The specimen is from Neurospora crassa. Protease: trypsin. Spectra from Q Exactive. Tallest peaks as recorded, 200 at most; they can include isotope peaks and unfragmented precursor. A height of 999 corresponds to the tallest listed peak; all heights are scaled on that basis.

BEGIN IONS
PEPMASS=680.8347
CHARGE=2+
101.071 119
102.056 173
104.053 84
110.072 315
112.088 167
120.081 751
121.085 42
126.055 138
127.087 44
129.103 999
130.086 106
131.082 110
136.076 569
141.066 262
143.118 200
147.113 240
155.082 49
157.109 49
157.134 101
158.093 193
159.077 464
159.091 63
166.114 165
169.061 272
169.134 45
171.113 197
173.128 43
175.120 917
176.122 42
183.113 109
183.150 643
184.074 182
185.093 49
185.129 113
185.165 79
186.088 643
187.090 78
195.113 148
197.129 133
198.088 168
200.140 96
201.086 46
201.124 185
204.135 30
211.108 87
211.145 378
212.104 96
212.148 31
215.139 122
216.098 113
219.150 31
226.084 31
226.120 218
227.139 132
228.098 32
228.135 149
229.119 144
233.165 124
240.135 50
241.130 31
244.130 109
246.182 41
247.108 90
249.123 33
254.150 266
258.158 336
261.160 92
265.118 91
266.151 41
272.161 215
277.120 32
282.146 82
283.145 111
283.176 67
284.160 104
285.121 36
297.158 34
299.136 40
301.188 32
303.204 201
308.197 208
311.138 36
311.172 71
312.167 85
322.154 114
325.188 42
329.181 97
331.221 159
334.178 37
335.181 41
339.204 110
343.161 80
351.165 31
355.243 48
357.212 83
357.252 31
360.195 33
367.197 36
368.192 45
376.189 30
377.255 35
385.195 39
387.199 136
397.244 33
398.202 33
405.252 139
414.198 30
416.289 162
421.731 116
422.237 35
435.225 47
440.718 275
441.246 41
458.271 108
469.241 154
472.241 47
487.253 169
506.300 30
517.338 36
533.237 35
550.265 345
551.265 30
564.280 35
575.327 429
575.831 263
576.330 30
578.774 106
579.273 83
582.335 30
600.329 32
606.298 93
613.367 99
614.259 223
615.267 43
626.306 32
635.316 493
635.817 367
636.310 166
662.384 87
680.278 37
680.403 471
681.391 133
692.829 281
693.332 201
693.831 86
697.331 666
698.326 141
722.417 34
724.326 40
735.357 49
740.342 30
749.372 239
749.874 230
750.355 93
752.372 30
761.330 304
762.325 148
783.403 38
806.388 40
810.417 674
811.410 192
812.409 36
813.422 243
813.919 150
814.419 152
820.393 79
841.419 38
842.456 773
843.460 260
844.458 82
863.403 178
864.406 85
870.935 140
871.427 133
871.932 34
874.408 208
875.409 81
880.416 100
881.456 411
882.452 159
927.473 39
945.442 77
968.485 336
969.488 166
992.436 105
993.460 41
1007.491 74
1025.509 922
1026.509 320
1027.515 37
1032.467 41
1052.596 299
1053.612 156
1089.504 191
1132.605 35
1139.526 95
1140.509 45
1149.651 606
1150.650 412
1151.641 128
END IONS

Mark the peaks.
102.056  imm. E
104.053  imm. M
112.088  imm. R-17
120.081  imm. F
121.085  imm. F+i
131.082  a2
136.076  imm. Y
141.066  b2-18
157.109  y1-18
158.093  y1-17
159.077  b2
175.120  y1
176.122  y1+i
198.088  int(GSA-18)
216.098  int(GSA)
228.135  int(GLG)
254.150  b3-18
258.158  y2-64
272.161  b3
301.188  a4
311.172  b4-18
322.154  y2
329.181  b4
387.199  y3-64
398.202  b5-18
469.241  b6-18
487.253  b6
550.265  y4-64
551.265  y4-64+i
582.335  b7-18
600.329  b7
614.259  y4
615.267  y4+i
697.331  y5-64
761.330  y5
810.417  y6-64
874.408  y6
875.409  y6+i
881.456  y7-64
882.452  y7-64+i
945.442  y7
968.485  y8-64
969.488  y8-64+i
1025.509  y9-64
1026.509  y9-64+i
1027.515  y9-64+2i
1032.467  y8
1089.504  y9

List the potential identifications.
TGLGSALFYEM[Oxidation]R, probability 0.99

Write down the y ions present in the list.
y1, y2, y4, y5, y6, y7, y8 and y9.

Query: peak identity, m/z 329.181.
The ion observed at m/z 329.181 is b4. It represents the first 4 residues (TGLG), charge 1+.

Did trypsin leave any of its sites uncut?
There are none.

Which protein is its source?
3-isopropylmalate dehydratase (leu-2, Q7RZ87), residues 576 to 587.